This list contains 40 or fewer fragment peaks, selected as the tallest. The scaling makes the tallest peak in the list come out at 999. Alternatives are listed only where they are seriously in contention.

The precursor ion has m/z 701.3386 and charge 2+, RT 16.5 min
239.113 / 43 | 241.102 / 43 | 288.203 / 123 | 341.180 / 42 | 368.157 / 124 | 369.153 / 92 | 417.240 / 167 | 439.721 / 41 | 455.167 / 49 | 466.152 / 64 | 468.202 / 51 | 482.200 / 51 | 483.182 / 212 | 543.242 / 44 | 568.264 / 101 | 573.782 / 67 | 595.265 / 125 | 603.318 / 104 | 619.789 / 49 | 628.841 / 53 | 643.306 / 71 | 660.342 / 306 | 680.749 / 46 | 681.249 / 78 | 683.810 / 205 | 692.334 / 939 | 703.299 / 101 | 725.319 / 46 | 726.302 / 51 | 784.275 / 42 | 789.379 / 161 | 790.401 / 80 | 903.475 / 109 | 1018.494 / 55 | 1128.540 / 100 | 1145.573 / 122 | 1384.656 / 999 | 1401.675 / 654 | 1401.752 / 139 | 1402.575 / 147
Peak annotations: 692.33 = p-H2O 2+ | 660.34 = y5 | 483.18 = b4-NH3 | 417.24 = y3 | 789.38 = y6 | 368.16 = b3-NH3 | 288.20 = y2 | 1145.57 = y9 | 603.32 = y4 | 1128.54 = y9-NH3 | 643.31 = y5-NH3 | 482.20 = b4-H2O | 725.32 = b6-NH3 | 239.11 = b2-H2O
Possible peptides:
  QQQDLEGWEIR 99%
Modifications: none; Formula: C60H92N18O21; Calculated monoisotopic mass: 1400.6684 Da; Intensity explained: 42%; Bonds covered: 6 of 10; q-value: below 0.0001; Residues the ladder does not order: Q3-L5, I10-R11

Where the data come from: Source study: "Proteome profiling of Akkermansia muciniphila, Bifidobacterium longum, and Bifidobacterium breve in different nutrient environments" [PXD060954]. Organism(s): Akkermansia muciniphila ATCC BAA-835. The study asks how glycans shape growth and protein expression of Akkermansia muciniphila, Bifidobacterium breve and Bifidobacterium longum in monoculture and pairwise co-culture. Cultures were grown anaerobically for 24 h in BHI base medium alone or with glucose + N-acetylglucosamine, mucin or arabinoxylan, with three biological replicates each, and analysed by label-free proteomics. Proteins were subjected to digestion with trypsin. Instrument of acquisition: timsTOF Pro.